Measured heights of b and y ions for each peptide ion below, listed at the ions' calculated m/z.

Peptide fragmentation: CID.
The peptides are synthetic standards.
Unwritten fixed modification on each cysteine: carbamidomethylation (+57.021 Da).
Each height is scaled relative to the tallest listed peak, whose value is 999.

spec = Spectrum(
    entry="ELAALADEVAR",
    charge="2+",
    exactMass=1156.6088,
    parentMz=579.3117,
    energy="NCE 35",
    Mz=np.array([175.119,243.134,246.156,314.171,345.224,385.208,387.211,422.730,458.248,474.267,498.292,514.790,569.329,589.294,660.331,684.356,773.415,813.399,844.452,912.467,915.489,983.504]),
    height=np.array([20,50,80,50,70,90,30,30,80,70,240,30,150,370,999,20,470,40,180,90,170,40]),
    ann=["y1","b2","y2","b3","y3","b4","y7²⁺","y8²⁺","y9²⁺","y4","b5","y10²⁺","b6","y5","y6","b7","y7","b8","y8","b9","y9","b10"]
)

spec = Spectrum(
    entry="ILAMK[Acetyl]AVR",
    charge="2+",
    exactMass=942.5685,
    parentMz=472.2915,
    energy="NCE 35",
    Mz=np.array([175.119,227.175,274.187,298.213,323.689,345.224,359.207,415.749,429.253,515.330,599.359,646.370,670.396,717.408,769.464,830.492]),
    height=np.array([60,300,80,90,10,80,210,70,30,130,50,170,50,999,80,50]),
    ann=["y1","b2","y2","b3","y5²⁺","y3","y6²⁺","y7²⁺","b4","y4","b5","y5","b6","y6","b7","y7"]
)

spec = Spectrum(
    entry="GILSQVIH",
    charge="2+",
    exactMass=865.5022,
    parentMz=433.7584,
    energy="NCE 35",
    Mz=np.array([156.077,171.113,269.161,284.197,348.706,368.229,371.229,405.248,496.288,499.287,583.320,598.356,696.404,711.440]),
    height=np.array([30,300,80,310,849,160,100,20,160,70,789,70,999,50]),
    ann=["y1","b2","y2","b3","y6²⁺","y3","b4","y7²⁺","y4","b5","y5","b6","y6","b7"]
)

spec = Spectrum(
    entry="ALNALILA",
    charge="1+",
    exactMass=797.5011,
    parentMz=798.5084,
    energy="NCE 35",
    Mz=np.array([299.171,316.223,370.208,483.293,500.344,596.377,614.387,709.461]),
    height=np.array([20,30,50,280,20,999,10,889]),
    ann=["b3","y3","b4","b5","y5","b6","y6","b7"]
)

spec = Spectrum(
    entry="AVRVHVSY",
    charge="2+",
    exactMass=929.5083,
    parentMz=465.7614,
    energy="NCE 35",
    Mz=np.array([182.081,269.113,282.174,327.214,331.708,368.182,375.224,380.709,426.282,505.241,563.341,604.309,662.410,749.442,760.410]),
    height=np.array([110,370,140,40,320,60,999,10,40,20,450,20,490,40,30]),
    ann=["y1","y2","b5²⁺","b3","b6²⁺","y3","b7²⁺","y6²⁺","b4","y4","b5","y5","b6","b7","y6"]
)

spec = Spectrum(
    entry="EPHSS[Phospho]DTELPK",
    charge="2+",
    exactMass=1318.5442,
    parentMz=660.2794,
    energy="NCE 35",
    Mz=np.array([244.166,357.250,364.162,417.637,435.186,451.194,478.702,482.158,486.292,538.700,547.232,587.340,595.758,618.192,702.367,733.219,869.365,956.397,963.309,1076.393]),
    height=np.array([150,80,10,20,20,20,60,10,20,110,999,90,200,30,20,10,30,40,20,50]),
    ann=["y2","y3","b3","b7²⁺","y7²⁺","b4","y8²⁺","b8²⁺","y4","b9²⁺","y9²⁺","y5","y10²⁺","b5","y6","b6","y7","y8","b8","b9"]
)

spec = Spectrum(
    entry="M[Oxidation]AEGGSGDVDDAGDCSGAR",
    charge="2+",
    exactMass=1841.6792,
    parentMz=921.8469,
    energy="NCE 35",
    Mz=np.array([303.178,348.122,390.210,405.144,462.165,549.197,550.240,606.219,647.752,665.267,691.268,719.779,721.246,722.289,748.289,793.326,812.811,820.314,848.329,908.353,935.341,1023.380,1050.368,1121.405,1122.448,1178.427,1237.475,1293.454,1294.496,1381.528,1438.550,1453.484,1495.571,1540.516,1597.538,1624.614,1668.575]),
    height=np.array([50,130,80,20,30,60,380,20,10,180,20,20,180,799,130,639,310,150,30,519,120,999,280,160,480,50,180,150,500,200,170,40,470,30,10,70,60]),
    ann=["y3","b3","y4","b4","b5","b6","y5","b7","y13²⁺","y6","y14²⁺","y15²⁺","b8","y7","y16²⁺","y8","y17²⁺","b9","y18²⁺","y9","b10","y10","b11","b12","y11","b13","y12","b14","y13","y14","y15","b15","y16","b16","b17","y17","b18"]
)

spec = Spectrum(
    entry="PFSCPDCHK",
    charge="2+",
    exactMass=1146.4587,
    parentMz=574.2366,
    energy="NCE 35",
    Mz=np.array([245.128,284.172,332.160,408.660,444.202,452.176,492.191,501.184,525.710,559.229,589.244,656.282,704.271,816.313,864.302,903.345,1001.360,1050.413]),
    height=np.array([229,83,146,42,375,125,250,104,375,146,21,562,312,250,42,999,187,104]),
    ann=["b2","y2","b3","y6²⁺","y3","y7²⁺","b4","b8²⁺","y8²⁺","y4","b5","y5","b6","y6","b7","y7","b8","y8"]
)